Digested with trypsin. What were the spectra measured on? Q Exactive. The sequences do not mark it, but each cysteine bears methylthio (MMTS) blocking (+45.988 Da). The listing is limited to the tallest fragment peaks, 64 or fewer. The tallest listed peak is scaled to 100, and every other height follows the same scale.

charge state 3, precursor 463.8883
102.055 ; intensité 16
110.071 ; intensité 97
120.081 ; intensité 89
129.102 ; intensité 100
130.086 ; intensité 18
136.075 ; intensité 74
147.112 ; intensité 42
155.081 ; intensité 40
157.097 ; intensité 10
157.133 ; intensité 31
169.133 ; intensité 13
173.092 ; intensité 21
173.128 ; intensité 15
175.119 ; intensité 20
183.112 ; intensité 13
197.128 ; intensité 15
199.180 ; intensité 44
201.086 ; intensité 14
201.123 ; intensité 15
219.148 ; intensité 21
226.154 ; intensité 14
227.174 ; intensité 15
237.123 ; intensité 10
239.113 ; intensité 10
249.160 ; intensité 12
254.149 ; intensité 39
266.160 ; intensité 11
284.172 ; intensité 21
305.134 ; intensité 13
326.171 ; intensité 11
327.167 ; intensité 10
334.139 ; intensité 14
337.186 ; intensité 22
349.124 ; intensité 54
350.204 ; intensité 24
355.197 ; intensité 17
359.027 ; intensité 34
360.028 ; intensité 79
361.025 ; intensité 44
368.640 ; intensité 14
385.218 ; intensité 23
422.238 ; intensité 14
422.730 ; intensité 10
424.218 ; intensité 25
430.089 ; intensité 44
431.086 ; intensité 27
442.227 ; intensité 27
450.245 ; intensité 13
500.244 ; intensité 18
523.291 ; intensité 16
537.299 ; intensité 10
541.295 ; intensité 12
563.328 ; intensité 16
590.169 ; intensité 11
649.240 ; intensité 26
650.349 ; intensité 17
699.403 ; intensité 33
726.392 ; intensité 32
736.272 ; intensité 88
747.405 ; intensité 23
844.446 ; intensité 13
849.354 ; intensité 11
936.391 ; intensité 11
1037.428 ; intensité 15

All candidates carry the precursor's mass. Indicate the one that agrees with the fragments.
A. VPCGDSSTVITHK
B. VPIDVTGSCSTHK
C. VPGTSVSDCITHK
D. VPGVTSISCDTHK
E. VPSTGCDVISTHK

D, peptide VPGVTSISCDTHK.

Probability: 99%
Fragment annotation: {"y1-H2O": 129.102, "imm(H)": 110.071, "y6": 736.272, "y1": 147.112, "b3": 254.149, "int. PGVTS": 442.227, "y5": 649.240, "y3": 385.218, "y2": 284.172, "y4": 500.244, "y1-NH3": 130.086, "int. PGVT": 355.197, "b2": 197.128, "y9": 1037.428, "y6^2": 368.640, "a3": 226.154, "a2": 169.133, "b6": 541.295, "y7": 849.354, "y8": 936.391, "y2-H2O": 266.160}